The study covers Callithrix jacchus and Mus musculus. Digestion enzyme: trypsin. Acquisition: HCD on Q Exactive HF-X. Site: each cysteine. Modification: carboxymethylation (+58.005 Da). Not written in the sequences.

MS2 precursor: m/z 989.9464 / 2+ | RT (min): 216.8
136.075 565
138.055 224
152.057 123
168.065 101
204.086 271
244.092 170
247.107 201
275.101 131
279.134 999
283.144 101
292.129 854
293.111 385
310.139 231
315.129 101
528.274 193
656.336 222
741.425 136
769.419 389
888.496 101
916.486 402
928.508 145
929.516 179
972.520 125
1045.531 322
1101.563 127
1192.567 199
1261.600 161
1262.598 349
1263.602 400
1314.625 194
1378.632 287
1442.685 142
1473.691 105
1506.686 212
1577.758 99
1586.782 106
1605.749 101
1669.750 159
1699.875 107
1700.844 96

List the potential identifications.
ERLEQLFEM[Oxidation]ADQYQY (confidence 0.99)

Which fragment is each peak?
- y2, 310.139
- b4, 528.274
- b5, 656.336
- b6, 769.419
- b7, 916.486
- b8, 1045.531
- b9, 1192.567
- b10, 1263.602
- b11, 1378.632
- b12, 1506.686
- b13, 1669.750
- y2-H2O, 292.129
- y2-NH3, 293.111
- b11-CH4SO, 1314.625
- b12-CH4SO, 1442.685
- b13-CH4SO, 1605.749
- a6, 741.425
- a7, 888.496
- internal DQ, 244.092
- internal ADQ, 315.129
- imm Y, 136.075

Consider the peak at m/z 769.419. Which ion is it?
The identity of the m/z 769.419 peak is b6: the first 6 residues (ERLEQL), charge 1+.

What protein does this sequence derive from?
2',3'-cyclic-nucleotide 3'-phosphodiesterase (CNP, A0A8I3X301, Callithrix jacchus), residues 211 to 225.